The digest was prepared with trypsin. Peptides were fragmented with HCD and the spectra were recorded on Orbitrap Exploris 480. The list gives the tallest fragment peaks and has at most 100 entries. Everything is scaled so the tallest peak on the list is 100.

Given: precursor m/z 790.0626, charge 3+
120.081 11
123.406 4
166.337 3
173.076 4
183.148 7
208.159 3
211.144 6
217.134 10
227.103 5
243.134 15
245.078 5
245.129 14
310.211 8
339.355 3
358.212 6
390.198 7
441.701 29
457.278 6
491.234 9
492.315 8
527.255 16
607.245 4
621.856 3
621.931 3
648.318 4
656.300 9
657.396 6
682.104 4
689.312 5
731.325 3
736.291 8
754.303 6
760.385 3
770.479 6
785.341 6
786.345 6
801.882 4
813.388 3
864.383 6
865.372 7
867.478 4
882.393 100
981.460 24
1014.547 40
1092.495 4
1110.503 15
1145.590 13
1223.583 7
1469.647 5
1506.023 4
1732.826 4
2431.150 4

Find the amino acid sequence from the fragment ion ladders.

In neutral form, the 3+ precursor at m/z 790.0626 has a mass of 2367.166 Da.

Reading the y ions from the C-terminus, with water plus a proton (19.018) as the start:
y ion 390.198: +371.180 = a gap, left open
y ion 527.255: +137.057 = H
y ion 656.300: +129.045 = E
y ion 785.341: +129.041 = E
y ion 882.393: +97.052 = P
y ion 981.460: +99.067 = V
y ion 1110.503: +129.043 = E
y ion 1223.583: +113.080 = L/I
y ion 1469.647: +246.064 = possibly D + M (order not shown)
Delta (MH+ - last y): 898.53 = a gap, left open

From the N-terminus, the b series, with one proton (1.007) as its origin:
b2 245.129: +244.122 = possibly F + P, or L/I + M (order not shown)
b3 358.212: +113.083 = L/I
b4 457.278: +99.066 = V
b6 657.396: +200.118 = possibly L/I + S, or T + V (order not shown)
b7 770.479: +113.083 = L/I
b9 1014.547: +244.068 = possibly D + E (order not shown)
b10 1145.590: +131.043 = M

Given the precursor mass, the b ion at 770.479 and the y ion at 1469.647 break bonds that are 129.05 apart: E
Given the precursor mass, the b ion at 1014.547 and the y ion at 1469.647 break bonds that are 115.01 apart: D

Putting the steps together: {244.122}LV{200.118}LEDMLEVPEEH{371.180}. This is not a full sequence. I and L are not distinguished.

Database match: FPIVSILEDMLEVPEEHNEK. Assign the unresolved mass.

- FP: calculated 244.121, observed 244.122
- SI: calculated 200.116, observed 200.118
- NEK: calculated 371.180, observed 371.180
Its calculated mass is 2367.167 Da, and the precursor gives 2367.166.

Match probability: 0.99
Ion assignments:
F immonium 120.081
int PI-CO 183.148
int PI 211.144
a2 217.134
int PE 227.103
int LE 243.134
int ED 245.078
b2 245.129
int PIV 310.211
b3 358.212
y3 390.198
y7^2 441.701
b4 457.278
y8^2 491.234
y4 527.255
int PEEHN 607.245
y5 656.300
b6 657.396
int PEEHNE 736.291
b7 770.479
y6 785.341
y7-H2O 864.383
y7-NH3 865.372
y7 882.393
y8 981.460
b9 1014.547
y9-H2O 1092.495
y9 1110.503
b10 1145.590
y10 1223.583
y12 1469.647